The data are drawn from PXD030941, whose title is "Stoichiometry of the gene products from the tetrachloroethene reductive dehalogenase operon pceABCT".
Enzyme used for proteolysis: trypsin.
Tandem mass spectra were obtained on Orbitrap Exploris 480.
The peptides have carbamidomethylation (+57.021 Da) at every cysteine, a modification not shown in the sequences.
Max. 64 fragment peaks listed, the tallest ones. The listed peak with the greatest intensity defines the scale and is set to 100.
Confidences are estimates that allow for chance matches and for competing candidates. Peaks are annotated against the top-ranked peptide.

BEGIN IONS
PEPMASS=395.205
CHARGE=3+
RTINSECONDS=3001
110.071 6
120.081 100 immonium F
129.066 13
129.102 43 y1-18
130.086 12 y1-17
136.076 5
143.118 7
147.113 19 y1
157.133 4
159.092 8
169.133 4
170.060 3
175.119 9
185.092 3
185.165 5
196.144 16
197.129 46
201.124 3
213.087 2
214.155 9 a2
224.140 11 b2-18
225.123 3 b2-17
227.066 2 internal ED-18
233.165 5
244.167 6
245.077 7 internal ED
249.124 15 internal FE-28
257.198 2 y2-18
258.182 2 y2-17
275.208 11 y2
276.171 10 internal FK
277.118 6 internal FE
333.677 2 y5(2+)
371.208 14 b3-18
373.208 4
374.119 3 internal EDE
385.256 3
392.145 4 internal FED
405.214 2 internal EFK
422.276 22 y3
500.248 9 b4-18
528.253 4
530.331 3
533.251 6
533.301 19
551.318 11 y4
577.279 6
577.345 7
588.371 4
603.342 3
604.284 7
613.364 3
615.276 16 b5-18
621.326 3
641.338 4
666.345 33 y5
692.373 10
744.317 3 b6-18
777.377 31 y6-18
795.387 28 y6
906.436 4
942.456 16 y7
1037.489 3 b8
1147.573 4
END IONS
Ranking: {"QIFEDEFKK": "99%"}
PTMs: none
Explained intensity: 65%
Bonds covered: 7 of 8
Observed mass: 1182.593 Da
Order not fixed by the main ion series: Q1-I2